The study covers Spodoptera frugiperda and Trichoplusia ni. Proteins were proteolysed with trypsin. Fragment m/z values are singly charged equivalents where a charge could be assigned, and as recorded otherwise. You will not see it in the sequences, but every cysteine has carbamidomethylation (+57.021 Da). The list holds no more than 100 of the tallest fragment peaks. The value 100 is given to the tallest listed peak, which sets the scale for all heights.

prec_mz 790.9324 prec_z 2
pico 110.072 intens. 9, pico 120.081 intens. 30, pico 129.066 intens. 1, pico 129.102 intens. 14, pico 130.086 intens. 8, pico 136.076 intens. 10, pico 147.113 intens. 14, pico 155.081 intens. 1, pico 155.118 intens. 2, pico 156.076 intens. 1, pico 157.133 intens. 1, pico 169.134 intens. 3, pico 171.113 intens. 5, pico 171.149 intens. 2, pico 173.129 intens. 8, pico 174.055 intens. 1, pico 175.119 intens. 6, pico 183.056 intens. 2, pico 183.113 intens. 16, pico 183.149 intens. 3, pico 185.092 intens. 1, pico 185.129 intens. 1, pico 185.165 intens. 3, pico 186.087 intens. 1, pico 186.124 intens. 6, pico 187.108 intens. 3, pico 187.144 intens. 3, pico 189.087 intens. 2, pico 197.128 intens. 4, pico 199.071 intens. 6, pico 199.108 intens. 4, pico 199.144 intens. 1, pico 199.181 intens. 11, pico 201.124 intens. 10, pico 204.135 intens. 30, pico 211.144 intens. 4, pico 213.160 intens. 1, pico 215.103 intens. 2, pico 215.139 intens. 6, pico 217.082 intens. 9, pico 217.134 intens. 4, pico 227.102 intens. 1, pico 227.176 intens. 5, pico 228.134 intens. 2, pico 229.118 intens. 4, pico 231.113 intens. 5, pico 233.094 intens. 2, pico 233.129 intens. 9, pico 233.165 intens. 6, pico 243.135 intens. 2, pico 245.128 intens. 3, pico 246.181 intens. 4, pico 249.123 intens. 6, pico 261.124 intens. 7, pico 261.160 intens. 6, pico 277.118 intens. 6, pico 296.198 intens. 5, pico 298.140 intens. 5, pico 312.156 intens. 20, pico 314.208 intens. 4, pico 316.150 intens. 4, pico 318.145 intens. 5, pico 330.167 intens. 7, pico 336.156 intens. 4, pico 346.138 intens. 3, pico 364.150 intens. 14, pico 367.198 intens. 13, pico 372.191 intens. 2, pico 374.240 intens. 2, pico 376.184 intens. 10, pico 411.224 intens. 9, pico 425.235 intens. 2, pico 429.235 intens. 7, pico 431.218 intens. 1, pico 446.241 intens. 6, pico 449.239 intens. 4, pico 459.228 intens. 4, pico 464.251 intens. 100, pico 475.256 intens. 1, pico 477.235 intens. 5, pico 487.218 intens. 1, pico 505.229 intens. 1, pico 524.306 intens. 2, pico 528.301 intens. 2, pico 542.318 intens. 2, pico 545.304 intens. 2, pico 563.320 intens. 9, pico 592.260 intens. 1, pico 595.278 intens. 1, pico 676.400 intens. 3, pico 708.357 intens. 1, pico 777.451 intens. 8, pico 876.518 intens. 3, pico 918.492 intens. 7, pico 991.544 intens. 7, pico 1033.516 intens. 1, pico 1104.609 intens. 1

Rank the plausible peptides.
LSEFLDVTLVPYGK
How sure: near certain
Close rivals: none close

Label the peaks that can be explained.
147.113	y1 +K
204.135	y2 +G
367.198	y3 +Y
464.251	y4 +P
563.320	y5 +V
676.400	y6 +L
777.451	y7 +T
876.518	y8 +V
991.544	y9 +D
201.124	b2 +LS
330.167	b3 +E
477.235	b4 +F
129.102	y1-H2O
130.086	y1-NH3
186.124	y2-H2O
187.108	y2-NH3
446.241	y4-H2O
183.113	b2-H2O
312.156	b3-H2O
459.228	b4-H2O
173.129	a2
449.239	a4
169.134	internal VP-CO
185.165	internal LV-CO
187.144	internal TL-CO
189.087	internal SE-CO
197.128	internal VP
199.071	internal SE-H2O
213.160	internal LV
215.103	internal DV
215.139	internal TL
217.082	internal SE
229.118	internal LD
233.129	internal PY-CO
233.165	internal FL-CO
249.123	internal EF-CO
261.124	internal PY
261.160	internal FL
277.118	internal EF
296.198	internal VTL-H2O
298.140	internal DVT-H2O
314.208	internal VTL
316.150	internal DVT
318.145	internal PYG
346.138	internal SEF-H2O
364.150	internal SEF
376.184	internal FLD
429.235	internal LDVT
475.256	internal FLDV
505.229	internal EFLD
120.081	F immonium
136.076	Y immonium

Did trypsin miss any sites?
No site was missed.

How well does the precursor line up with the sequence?
The computed m/z is 790.9322; the error is therefore +0.3 ppm.

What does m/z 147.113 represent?
The signal at m/z 147.113 corresponds to y1, namely the last residue (K), charge 1+.

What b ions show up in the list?
b2, b3 and b4.